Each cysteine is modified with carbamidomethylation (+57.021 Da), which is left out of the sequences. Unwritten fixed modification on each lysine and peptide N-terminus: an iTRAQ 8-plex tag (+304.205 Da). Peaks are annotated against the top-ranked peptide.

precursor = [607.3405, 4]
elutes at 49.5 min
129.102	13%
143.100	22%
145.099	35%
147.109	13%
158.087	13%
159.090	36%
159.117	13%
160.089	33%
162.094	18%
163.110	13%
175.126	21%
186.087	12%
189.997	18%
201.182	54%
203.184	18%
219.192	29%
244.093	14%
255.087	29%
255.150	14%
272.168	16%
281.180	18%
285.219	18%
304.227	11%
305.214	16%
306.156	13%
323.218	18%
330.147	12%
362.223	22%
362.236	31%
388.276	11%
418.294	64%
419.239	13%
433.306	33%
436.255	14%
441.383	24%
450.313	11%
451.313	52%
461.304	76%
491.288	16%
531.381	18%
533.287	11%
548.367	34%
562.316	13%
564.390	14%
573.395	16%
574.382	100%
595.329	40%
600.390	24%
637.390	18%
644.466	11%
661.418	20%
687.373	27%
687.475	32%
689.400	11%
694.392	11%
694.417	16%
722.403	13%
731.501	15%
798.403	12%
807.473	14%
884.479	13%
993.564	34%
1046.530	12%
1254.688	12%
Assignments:
y2	272.17
y5	595.33
y6	694.39
y7	807.47
y8	993.56
y11	1254.69
b1	362.24
b2	461.30
b3	574.38
b4	687.48
y2-NH3	255.15
y9-NH3(2+)	562.32
a2	433.31
internal EGG	244.09
immonium W	159.09
tag ion	305.21
Interpretation: GVLLLDQEGGFWLVHSVPR - 0.99
Modified residues: only the fixed ones; Elemental formula: C106[13C]7H176N29[15N]O29; Mass error: -3.9 ppm; Cleavages seen: 10 of 18; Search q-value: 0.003; Observed mass: 2425.333 Da

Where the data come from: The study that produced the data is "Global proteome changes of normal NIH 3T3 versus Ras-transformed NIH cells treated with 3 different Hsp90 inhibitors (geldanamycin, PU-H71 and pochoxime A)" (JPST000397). Derived from Mus musculus. Conditions of this sample: material: cultured fibroblast cells; time: 24 h treatment; medium: DMEM with 10% fetal bovine serum; mixed in run: normal NIH-3T3 and Ras-transformed NIH-3T3 cells treated with vehicle (DMSO), geldanamycin, PU-H71 or pochoxime A. Enzyme: trypsin. Acquired on TripleTOF 5600.